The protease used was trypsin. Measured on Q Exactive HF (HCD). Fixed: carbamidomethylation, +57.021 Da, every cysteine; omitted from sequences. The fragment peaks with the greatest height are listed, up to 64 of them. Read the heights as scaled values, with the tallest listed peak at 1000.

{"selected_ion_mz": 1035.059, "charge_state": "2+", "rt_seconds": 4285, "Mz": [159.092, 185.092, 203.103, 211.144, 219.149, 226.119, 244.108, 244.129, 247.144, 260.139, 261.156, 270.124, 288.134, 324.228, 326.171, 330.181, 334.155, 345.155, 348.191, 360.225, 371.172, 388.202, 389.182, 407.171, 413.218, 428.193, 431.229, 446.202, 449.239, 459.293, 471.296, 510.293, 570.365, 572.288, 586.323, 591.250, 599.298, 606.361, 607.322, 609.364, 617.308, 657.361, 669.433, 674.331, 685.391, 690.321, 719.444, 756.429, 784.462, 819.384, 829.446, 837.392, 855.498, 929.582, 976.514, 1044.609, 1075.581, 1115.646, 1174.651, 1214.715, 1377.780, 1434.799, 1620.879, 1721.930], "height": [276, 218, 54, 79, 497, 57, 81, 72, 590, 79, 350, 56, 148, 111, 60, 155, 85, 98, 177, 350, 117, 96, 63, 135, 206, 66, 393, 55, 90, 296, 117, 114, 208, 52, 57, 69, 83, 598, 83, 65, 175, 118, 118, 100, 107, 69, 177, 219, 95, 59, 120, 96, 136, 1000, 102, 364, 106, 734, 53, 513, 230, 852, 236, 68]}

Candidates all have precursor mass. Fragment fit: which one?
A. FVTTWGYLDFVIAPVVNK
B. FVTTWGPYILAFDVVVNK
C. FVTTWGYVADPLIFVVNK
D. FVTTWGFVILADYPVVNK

Chosen: C (FVTTWGYVADPLIFVVNK). Matched b and y ions stand at 11 for A, 10 for B, 16 for C and 10 for D.

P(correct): 99%
Matched peaks:
* 159.092 = Imm-W
* 185.092 = internal-TT-H2O
* 203.103 = internal-TT
* 211.144 = internal-PL
* 219.149 = a2
* 244.108 = internal-WG
* 244.129 = y2-NH3
* 247.144 = b2
* 260.139 = internal-TW-CO
* 261.156 = y2
* 270.124 = internal-TW-H2O
* 288.134 = internal-TW
* 324.228 = internal-PLI
* 326.171 = internal-DPL
* 330.181 = b3-H2O
* 345.155 = internal-TWG
* 348.191 = b3
* 360.225 = y3
* 371.172 = internal-TTW-H2O
* 389.182 = internal-TTW
* 407.171 = internal-WGY
* 431.229 = b4-H2O
* 446.202 = internal-TTWG
* 449.239 = b4
* 459.293 = y4
* 471.296 = internal-PLIF
* 570.365 = internal-PLIFV
* 606.361 = y5
* 617.308 = b5-H2O
* 669.433 = internal-PLIFVV
* 674.331 = b6-H2O
* 719.444 = y6
* 837.392 = b7-H2O
* 929.582 = y8
* 1044.609 = y9
* 1115.646 = y10
* 1214.715 = y11
* 1377.780 = y12
* 1434.799 = y13
* 1620.879 = y14
* 1721.930 = y15